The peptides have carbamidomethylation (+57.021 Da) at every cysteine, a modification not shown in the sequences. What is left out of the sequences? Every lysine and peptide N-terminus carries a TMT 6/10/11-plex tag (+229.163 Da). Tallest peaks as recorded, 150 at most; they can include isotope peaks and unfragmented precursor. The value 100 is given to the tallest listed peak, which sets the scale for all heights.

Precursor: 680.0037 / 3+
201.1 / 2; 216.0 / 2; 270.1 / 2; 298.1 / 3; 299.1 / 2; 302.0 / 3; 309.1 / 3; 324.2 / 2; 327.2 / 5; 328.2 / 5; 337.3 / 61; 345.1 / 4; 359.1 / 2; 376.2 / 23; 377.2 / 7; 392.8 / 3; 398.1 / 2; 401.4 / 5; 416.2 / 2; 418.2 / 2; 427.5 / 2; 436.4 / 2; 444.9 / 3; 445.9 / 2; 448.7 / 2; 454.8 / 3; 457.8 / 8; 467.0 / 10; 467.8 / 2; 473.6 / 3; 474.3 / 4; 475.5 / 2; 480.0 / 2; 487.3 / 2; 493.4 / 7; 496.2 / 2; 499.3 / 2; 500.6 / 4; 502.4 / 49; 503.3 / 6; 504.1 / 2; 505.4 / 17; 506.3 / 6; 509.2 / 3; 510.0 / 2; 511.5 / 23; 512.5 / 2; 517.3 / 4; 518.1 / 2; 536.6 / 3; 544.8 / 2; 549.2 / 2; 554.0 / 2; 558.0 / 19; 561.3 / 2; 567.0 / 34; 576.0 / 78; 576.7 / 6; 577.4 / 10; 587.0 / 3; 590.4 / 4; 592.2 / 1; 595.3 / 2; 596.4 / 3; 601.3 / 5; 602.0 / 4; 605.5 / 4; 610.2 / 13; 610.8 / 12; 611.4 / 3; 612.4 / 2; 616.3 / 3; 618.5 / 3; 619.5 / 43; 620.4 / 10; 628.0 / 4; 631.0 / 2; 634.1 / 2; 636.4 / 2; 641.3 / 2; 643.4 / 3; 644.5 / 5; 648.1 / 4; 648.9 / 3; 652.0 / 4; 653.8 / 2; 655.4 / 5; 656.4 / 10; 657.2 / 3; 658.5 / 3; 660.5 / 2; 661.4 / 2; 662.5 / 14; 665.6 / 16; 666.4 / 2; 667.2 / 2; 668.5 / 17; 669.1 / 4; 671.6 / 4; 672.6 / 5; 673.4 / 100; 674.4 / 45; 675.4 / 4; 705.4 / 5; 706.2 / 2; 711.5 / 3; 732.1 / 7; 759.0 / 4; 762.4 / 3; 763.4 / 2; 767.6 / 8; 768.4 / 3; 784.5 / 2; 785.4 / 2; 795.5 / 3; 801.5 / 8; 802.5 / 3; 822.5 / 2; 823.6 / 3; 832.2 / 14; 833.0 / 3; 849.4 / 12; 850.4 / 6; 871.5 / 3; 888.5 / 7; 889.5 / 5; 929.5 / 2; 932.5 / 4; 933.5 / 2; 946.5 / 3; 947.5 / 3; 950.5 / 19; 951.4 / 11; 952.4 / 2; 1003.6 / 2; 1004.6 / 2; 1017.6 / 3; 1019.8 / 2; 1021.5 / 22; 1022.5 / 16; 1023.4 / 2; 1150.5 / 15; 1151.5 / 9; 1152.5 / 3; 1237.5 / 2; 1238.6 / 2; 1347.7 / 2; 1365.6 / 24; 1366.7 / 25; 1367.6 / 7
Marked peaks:
* 376.2 = y1
* 505.4 = y2
* 673.4 = y4
* 337.3 = y4²⁺
* 801.5 = y5
* 888.5 = y6
* 1017.6 = y7
* 544.8 = y8²⁺
* 590.4 = b4
* 705.4 = b5
* 762.4 = b6
* 849.4 = b7
* 950.5 = b8
* 1021.5 = b9
* 511.5 = b9²⁺
* 1150.5 = b10
* 576.0 = b10²⁺
* 1237.5 = b11
* 619.5 = b11²⁺
* 1365.6 = b12
* 832.2 = b15²⁺
* 655.4 = y4-H2O
* 656.4 = y4-NH3
* 871.5 = y6-NH3
* 467.0 = b8-H2O²⁺
* 502.4 = b9-H2O²⁺
* 567.0 = b10-H2O²⁺
* 377.2 = y1 isotope
* 506.3 = y2 isotope
* 657.2 = y4-NH3 isotope
* 674.4 = y4 isotope
* 706.2 = b5 isotope
* 802.5 = y5 isotope
* 850.4 = b7 isotope
* 889.5 = y6 isotope
* 951.4 = b8 isotope
* 1022.5 = b9 isotope
* 1151.5 = b10 isotope
* 1238.6 = b11 isotope
* 1366.7 = b12 isotope
Proposed peptide: ESGSDGSTAESQPAEK [high, 99%]
Modifications: only the fixed ones | Matched intensity: 64% | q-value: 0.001 | Protein's organism: Mus musculus | Measured neutral mass: 2036.989 Da

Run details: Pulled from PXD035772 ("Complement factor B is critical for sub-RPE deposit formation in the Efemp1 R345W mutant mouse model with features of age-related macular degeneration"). The specimen is from Mus musculus. Enzymatic digestion was performed using trypsin. Run on Orbitrap Fusion Lumos, fragmented with CID. Expect fragment mass errors of up to 0.5 m/z.